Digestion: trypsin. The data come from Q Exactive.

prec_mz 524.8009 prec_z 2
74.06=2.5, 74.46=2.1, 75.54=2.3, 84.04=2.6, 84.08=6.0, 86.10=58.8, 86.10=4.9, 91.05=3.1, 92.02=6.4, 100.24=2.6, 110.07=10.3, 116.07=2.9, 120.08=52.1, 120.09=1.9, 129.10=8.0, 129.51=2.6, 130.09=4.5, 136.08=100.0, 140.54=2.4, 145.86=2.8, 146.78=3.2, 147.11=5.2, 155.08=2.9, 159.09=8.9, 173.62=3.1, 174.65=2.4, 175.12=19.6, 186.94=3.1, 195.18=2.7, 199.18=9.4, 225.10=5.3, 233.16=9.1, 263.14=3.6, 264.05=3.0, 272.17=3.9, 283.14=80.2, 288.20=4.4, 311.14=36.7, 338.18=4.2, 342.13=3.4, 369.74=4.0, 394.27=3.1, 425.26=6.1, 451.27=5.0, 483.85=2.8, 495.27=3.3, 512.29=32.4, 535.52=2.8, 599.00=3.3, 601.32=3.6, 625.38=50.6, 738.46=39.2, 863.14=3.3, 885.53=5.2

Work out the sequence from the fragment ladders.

Precursor m/z 524.8009, charge 2+, neutral mass 1047.587 Da.

Here is the y series, read from the C-terminus and starting from water plus a proton (19.018):
y1 175.12: +156.10 = R
y2 288.20: +113.08 = L/I
y3 425.26: +137.06 = H
y4 512.29: +87.03 = S
y5 625.38: +113.09 = L/I
y6 738.46: +113.08 = L/I
y7 885.53: +147.07 = F
Remainder from the last y ion to MH+: 163.06 = Y

The assignment is YFILSHLR, and calculation gives its mass as 1047.587 Da. These steps cannot tell L from I.

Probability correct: 99%
Interpreted peaks: 86.10 imm. L/I, 110.07 imm. H, 120.08 imm. F, 136.08 imm. Y, 175.12 y1, 225.10 internal SH, 283.14 a2, 288.20 y2, 311.14 b2, 338.18 internal LSH, 369.74 y6++, 425.26 y3, 451.27 internal ILSH, 495.27 y4-NH3, 512.29 y4, 625.38 y5, 738.46 y6, 885.53 y7